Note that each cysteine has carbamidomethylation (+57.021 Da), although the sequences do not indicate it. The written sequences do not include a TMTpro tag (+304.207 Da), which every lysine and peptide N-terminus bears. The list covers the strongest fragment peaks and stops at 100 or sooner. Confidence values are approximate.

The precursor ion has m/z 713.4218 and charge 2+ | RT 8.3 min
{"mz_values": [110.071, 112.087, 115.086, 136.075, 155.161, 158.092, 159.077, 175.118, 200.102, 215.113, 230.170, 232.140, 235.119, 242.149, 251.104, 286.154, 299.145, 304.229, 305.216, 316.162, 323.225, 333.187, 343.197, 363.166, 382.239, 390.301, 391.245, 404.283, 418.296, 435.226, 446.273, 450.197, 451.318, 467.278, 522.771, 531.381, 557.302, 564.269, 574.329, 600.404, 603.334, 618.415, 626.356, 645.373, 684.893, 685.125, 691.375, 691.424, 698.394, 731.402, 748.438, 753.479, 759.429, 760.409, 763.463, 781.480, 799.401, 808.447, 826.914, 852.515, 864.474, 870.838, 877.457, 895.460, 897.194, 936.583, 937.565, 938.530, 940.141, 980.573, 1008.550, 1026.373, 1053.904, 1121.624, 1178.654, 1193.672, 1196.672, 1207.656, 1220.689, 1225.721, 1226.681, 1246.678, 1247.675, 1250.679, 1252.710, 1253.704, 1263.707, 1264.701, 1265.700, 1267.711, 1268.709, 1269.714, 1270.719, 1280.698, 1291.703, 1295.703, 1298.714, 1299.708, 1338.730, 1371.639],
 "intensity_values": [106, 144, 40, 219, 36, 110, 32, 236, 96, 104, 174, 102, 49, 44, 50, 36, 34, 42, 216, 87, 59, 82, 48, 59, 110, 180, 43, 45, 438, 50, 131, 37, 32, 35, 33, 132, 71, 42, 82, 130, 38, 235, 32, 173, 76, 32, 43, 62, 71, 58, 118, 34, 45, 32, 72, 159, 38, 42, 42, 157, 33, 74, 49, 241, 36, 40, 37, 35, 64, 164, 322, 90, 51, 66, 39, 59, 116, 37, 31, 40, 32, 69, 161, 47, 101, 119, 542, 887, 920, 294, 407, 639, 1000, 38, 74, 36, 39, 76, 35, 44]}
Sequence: LISYAQLTGR
Match probability: 99%
Modified residues: only the fixed ones; Precursor mass error: -1.5 ppm; Bonds covered: 9 of 9; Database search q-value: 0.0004; Protein match: von Willebrand factor A domain-containing protein 5A (VWA5A, O00534)
Ion assignments: 112.087 -> Imm-R-NH3, 136.075 -> Imm-Y, 158.092 -> y1-NH3, 175.118 -> y1, 215.113 -> y2-NH3, 232.140 -> y2, 305.216 -> intact tag, 316.162 -> y3-NH3, 333.187 -> y3, 343.197 -> QLT internal, 363.166 -> YAQ internal, 390.301 -> a1, 418.296 -> b1, 435.226 -> ISYA internal, 446.273 -> y4, 450.197 -> SYAQ internal, 531.381 -> b2, 557.302 -> y5-NH3, 574.329 -> y5, 600.404 -> b3-H2O, 618.415 -> b3, 645.373 -> y6, 753.479 -> a4, 763.463 -> b4-H2O, 781.480 -> b4, 852.515 -> b5, 877.457 -> y8-H2O, 895.460 -> y8, 980.573 -> b6, 1008.550 -> y9

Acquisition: Source species: Homo sapiens. The sample: run type: fraction series; material: spinal cord tissue; extract: high-pH reversed-phase peptide fraction; fraction: 23. Enzymatic digestion was performed using trypsin. Mass spectrometer Orbitrap Astral, fragmentation HCD.